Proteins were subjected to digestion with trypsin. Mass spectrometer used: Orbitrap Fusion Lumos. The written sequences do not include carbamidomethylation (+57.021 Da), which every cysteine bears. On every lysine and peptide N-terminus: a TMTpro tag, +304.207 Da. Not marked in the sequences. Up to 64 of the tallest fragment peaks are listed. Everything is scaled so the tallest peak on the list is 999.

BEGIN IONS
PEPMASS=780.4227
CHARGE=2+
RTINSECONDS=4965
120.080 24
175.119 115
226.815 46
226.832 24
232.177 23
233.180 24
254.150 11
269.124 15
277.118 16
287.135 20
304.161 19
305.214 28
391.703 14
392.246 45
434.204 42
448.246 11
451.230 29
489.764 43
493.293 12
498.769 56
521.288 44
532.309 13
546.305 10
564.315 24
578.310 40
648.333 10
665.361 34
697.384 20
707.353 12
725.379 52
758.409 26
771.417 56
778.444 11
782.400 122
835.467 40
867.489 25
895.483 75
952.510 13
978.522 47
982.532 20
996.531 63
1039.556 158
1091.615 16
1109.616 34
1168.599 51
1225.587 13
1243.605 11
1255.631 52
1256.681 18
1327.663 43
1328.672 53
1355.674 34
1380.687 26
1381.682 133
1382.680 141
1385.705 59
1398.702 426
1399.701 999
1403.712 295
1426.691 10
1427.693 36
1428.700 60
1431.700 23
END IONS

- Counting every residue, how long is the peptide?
  Its length is 11 residues.

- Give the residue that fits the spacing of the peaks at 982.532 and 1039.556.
  With a residue mass of 57.021, glycine (G) matches the gap of 57.024.

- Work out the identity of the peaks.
  - y1 +R, 175.119
- y2 +E, 304.161
- y3 +F, 451.230
- y4 +L, 564.315
- y5 +T, 665.361
- y6 +I, 778.444
- y7 +G, 835.467
- y8 +F, 982.532
- y9 +G, 1039.556
- y10 +E, 1168.599
- b1 +S, 392.246
- b2 +E, 521.288
- b3 +G, 578.310
- b4 +F, 725.379
- b5 +G, 782.400
- b6 +I, 895.483
- b7 +T, 996.531
- b8 +L, 1109.616
- b9 +F, 1256.681
- y2-NH3, 287.135
- y3-NH3, 434.204
- y4-H2O, 546.305
- y5-NH3, 648.333
- b7-H2O, 978.522
- a2, 493.293
- a4, 697.384
- a6, 867.489
- parent-H2O 2+, 771.417
- immonium F, 120.080
- whole tag, 305.214

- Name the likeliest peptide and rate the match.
  SEGFGITLFER
Probability: 0.99

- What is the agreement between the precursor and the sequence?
  Computed m/z 780.4231, giving -0.5 ppm error.

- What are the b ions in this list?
  b1, b2, b3, b4, b5, b6, b7, b8 and b9.

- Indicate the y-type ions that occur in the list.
  y1, y2, y3, y4, y5, y6, y7, y8, y9 and y10.